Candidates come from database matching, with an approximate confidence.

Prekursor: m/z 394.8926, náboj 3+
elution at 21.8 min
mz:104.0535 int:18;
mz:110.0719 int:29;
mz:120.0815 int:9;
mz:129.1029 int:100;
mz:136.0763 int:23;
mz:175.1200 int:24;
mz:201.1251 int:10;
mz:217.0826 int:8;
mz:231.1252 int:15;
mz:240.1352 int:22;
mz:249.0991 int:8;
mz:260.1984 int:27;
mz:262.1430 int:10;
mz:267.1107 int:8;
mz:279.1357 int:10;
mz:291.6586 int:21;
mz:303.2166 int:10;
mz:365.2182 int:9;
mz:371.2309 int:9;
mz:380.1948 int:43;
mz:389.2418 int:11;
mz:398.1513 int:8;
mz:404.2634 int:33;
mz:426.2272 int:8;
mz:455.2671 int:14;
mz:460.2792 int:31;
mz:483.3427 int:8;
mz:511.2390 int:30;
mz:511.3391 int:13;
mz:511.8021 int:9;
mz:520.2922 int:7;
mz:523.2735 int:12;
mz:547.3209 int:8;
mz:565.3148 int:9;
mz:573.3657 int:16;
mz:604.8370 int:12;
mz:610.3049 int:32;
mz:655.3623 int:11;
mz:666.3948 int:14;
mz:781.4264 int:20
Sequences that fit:
* LEHMVLAEKL (0.99)
Modifications: none; Chemical formula: C53H91N13O15S; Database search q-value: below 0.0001; Protein match: S-adenosyl-L-methionine-dependent methyltransferase (DEACI_2811, A0A8S0X6D3); Species: Acididesulfobacillus acetoxydans; Neutral mass: 1181.656 Da; Residues the ladder does not order: L1-H3, K9-L10
Matched peaks: y2 (260.1984) | y3 (389.2418) | y4 (460.2792) | y5 (573.3657) | b3 (380.1948) | b4 (511.2390) | b5 (610.3049) | y3-H2O (371.2309) | int(EHM) (398.1513) | imm M (104.0535) | imm H (110.0719)
Apparently also in the isolation window: GKHIEVTDALKDYVTKR [z=5] - y1 (175.1200) | y2 (303.2166) | y3 (404.2634) | b5 (565.3148) | y5 (666.3948) | y6 (781.4264)

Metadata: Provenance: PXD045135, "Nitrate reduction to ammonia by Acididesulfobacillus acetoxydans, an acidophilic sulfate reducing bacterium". Biological source: Acididesulfobacillus acetoxydans. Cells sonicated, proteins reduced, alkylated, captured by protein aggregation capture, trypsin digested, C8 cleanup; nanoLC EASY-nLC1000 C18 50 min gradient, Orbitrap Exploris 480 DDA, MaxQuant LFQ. Recorded for this sample: strain: DSM 29876; material: cells; medium: anoxic basal medium with glycerol and yeast extract; time: mid-exponential phase; treatment: nitrate as electron acceptor (20 mM nitrate). The proteins underwent trypsin digestion. Fragment spectra were generated by HCD and measured on Orbitrap Exploris 480.